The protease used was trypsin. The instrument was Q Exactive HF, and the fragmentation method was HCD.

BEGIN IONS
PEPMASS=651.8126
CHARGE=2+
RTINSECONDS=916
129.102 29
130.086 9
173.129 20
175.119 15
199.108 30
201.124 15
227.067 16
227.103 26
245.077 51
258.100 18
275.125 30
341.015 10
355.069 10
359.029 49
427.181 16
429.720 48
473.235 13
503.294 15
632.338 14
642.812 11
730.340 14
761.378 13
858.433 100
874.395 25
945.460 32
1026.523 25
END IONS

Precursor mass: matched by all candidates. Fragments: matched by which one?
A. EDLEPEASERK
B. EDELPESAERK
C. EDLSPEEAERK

It's C: EDLSPEEAERK. Matched b and y ions stand at 3 for A, 2 for B and 8 for C.

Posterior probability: 0.99
Fragment annotation: 129.102: y1-H2O; 130.086: y1-NH3; 173.129: LS-CO internal; 199.108: PE-CO internal; 201.124: LS internal; 227.067: b2-H2O; 227.103: PE internal; 245.077: b2; 427.181: b4-H2O; 429.720: y7 2+; 473.235: y8 2+; 503.294: y4; 632.338: y5; 642.812: precursor-H2O 2+; 761.378: y6; 858.433: y7; 945.460: y8